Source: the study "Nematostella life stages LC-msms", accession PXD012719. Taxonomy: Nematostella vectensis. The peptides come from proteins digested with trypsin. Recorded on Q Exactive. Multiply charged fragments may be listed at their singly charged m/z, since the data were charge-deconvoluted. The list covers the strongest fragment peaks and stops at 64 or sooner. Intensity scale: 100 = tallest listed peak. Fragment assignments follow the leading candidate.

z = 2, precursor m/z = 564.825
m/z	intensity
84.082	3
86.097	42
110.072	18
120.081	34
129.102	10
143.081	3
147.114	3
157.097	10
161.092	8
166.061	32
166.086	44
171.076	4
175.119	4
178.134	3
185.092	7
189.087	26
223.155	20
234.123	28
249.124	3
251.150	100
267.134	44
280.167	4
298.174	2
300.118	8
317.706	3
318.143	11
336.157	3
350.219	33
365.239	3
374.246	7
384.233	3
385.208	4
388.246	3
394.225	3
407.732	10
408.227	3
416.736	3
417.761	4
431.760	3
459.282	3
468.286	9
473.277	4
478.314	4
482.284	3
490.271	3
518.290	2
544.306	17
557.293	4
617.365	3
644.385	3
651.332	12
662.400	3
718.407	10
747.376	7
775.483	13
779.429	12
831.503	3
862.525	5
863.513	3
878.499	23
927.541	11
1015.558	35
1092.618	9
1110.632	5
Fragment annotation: y1 = 166.086; y2 = 267.134; y6 = 651.332; y7 = 779.429; y8 = 878.499; y9 = 1015.558; b2 = 251.150; b3 = 350.219; b4 = 478.314; b6 = 662.400; b7 = 775.483; b7 2+ = 388.246; b8 2+ = 431.760; b9 2+ = 482.284; y2-H2O = 249.124; y3-H2O = 336.157; b6-H2O = 644.385; b9-H2O 2+ = 473.277; a2 = 223.155; internal PS-CO = 157.097; internal ST-CO = 161.092; internal ST-H2O = 171.076; internal PS = 185.092; internal ST = 189.087; internal PSI-H2O = 280.167; internal PSI = 298.174; internal PSIS = 385.208; immonium K-NH3 = 84.082; immonium L/I = 86.097; immonium H = 110.072; immonium F = 120.081
Suggested sequence: LHVKPSISTF
Conf.: 0.99
Elemental formula: C53H85N13O14 | Bond coverage: 8 of 9 | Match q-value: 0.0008 | Species: Nematostella vectensis | Specificity: one end was not made by the enzyme | Order not shown by the fragments: P5-S6